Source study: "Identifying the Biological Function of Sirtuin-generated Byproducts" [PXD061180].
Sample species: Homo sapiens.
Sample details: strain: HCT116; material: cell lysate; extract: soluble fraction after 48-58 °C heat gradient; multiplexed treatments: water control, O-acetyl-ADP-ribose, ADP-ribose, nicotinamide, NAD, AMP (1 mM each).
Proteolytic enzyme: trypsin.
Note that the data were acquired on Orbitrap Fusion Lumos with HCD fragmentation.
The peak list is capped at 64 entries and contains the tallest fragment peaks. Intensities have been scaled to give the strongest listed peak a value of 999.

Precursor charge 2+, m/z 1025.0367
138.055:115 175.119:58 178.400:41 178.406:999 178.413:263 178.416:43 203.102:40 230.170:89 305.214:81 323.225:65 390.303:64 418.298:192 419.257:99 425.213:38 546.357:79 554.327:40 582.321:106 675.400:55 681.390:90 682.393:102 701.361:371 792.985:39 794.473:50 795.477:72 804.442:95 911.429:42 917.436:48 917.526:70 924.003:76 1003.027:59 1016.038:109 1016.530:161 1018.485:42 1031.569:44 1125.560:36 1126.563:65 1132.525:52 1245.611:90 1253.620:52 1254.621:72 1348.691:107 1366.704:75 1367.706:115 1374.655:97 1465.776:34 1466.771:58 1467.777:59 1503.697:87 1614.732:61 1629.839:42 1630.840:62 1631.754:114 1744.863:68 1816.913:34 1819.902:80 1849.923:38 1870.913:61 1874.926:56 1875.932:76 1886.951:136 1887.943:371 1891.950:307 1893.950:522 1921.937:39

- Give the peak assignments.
  175.119,y1
305.214,whole tag
390.303,a1
418.298,b1
425.213,y3
546.357,b2
675.400,b3
701.361,y5
804.442,b4
917.436,y7
917.526,b5
1018.485,y8
1031.569,b6
1132.525,y9
1245.611,y10
1348.691,b9
1374.655,y11
1503.697,y12
1614.732,y13-NH3
1631.754,y13
1874.926,b13
1875.932,b13 13C

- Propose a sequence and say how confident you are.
  [TMTpro]-LQEELNTTDLYSYR, probable

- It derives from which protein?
  tRNA (32-2'-O)-methyltransferase regulator THADA (THADA, Q6YHU6), residues 122 to 135.

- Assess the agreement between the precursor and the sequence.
  Against the calculated m/z of 1025.0266, the error is +9.8 ppm.

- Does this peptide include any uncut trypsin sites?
  No.